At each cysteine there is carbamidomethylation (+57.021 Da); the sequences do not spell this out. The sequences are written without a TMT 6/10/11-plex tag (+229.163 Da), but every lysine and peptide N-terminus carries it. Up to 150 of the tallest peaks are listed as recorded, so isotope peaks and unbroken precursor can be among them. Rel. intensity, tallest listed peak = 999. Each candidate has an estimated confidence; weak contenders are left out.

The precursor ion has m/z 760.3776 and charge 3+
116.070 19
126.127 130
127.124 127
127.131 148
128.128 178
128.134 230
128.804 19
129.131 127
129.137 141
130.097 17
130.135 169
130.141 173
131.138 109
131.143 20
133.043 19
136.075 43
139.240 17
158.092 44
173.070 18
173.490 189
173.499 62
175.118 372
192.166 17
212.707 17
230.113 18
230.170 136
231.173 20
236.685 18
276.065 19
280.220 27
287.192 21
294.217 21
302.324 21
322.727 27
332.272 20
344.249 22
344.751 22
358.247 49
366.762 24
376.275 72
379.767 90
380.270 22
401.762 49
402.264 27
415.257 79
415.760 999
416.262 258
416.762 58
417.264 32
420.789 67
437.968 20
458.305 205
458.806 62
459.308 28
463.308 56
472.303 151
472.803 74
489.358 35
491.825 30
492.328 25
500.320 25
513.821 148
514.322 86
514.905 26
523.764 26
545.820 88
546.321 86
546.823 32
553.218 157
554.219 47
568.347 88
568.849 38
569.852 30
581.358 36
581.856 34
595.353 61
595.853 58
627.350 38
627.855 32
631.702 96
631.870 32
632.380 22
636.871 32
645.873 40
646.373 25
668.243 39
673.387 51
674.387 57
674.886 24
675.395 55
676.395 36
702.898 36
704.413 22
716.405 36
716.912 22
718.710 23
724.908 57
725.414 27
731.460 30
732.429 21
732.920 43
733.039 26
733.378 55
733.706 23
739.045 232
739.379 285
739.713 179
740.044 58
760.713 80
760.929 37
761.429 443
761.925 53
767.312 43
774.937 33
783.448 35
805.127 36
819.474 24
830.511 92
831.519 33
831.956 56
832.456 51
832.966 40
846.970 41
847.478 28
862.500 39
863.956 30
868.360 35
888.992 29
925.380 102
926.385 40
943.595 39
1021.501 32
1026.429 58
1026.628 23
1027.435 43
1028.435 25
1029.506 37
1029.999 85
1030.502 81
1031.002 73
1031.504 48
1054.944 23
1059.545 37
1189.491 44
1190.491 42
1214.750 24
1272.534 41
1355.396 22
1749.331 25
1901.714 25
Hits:
* KGADIM[Oxidation]YTGTVDCW[Dioxidation]R 90%
Molecular formula: C92[13C]8H157N23[15N]2O31S2
Error: -0.8 ppm
Intensity explained: 56%
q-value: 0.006
Protein match: ADP/ATP translocase (SLC25A4, A0A4X1VRN7)
Protein positions: 245-259
Protein's organism: Sus scrofa
Measured neutral mass: 2278.111 Da
Order not shown by the fragments: C13-W14
Fragment ions: y1 = 175.12, y3 = 553.22, y4 = 668.24, y5 = 767.31, y6 = 868.36, y7 = 925.38, y8 = 1026.43, y9 = 1189.49, b1^2+ = 294.22, b2^2+ = 322.73, b3^2+ = 358.25, b4 = 830.51, b4^2+ = 415.76, b5 = 943.60, b5^2+ = 472.30, b6^2+ = 545.82, b7^2+ = 627.35, b12^2+ = 863.96, y1-17 = 158.09, y10-64 = 1272.53, b6-64 = 1026.63, precursor-64^3+ = 739.05, int(DC) = 276.07, immonium C(cam) = 133.04, immonium Y = 136.08, whole tag = 230.17, reporter ion = 126.13, reporter ion = 127.12, reporter ion = 127.13, reporter ion = 128.13, reporter ion = 128.13, reporter ion = 129.13, reporter ion = 129.14, reporter ion = 130.14, reporter ion = 130.14, reporter ion = 131.14, reporter ion = 131.14, whole tag iso1 = 231.17, b4^2+ iso1 = 416.26, b4^2+ iso2 = 416.76, b4^2+ iso3 = 417.26, b5^2+ iso1 = 472.80, b6^2+ iso1 = 546.32, b6^2+ iso2 = 546.82, y3 iso1 = 554.22, b7^2+ iso1 = 627.86, precursor-64^3+ iso1 = 739.38, precursor-64^3+ iso2 = 739.71, precursor-64^3+ iso3 = 740.04, b4 iso1 = 831.52, y7 iso1 = 926.39, y8 iso1 = 1027.44, y8 iso2 = 1028.44, y9 iso1 = 1190.49

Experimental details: Organism of origin: Sus scrofa domesticus. Sample details: strain: Large White; material: myocardial tissue. Protein digestion was performed with trypsin. Instrument and fragmentation method: Orbitrap Fusion, HCD.